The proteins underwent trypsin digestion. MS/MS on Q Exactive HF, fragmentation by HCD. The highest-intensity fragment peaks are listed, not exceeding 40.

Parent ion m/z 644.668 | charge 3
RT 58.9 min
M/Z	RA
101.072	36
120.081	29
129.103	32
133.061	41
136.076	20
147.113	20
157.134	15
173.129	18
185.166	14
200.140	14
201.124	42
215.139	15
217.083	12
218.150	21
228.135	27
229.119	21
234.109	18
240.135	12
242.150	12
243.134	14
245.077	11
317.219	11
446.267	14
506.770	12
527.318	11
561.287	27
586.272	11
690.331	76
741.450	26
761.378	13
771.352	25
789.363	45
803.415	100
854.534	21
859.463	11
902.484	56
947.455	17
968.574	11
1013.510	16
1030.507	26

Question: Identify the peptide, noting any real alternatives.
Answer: EKDVTTDLQVIEDEVAK 99%

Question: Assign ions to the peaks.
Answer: immonium Q = 101.072 | y1-H2O = 129.103 | y1 = 147.113 | y2-H2O = 200.140 | y2-NH3 = 201.124 | IE-CO internal = 215.139 | TD internal = 217.083 | y2 = 218.150 | QV internal = 228.135 | DL internal = 229.119 | b2-H2O = 240.135 | LQ internal = 242.150 | IE internal = 243.134 | ED internal = 245.077 | y3 = 317.219 | y9-H2O^2 = 506.770 | y5 = 561.287 | y6 = 690.331 | b7-H2O = 771.352 | b7 = 789.363 | y7 = 803.415 | y8 = 902.484 | y9-NH3 = 1013.510 | b9 = 1030.507

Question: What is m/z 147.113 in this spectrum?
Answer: That's y1 at m/z 147.113, in other words the last residue (K), charge 1+.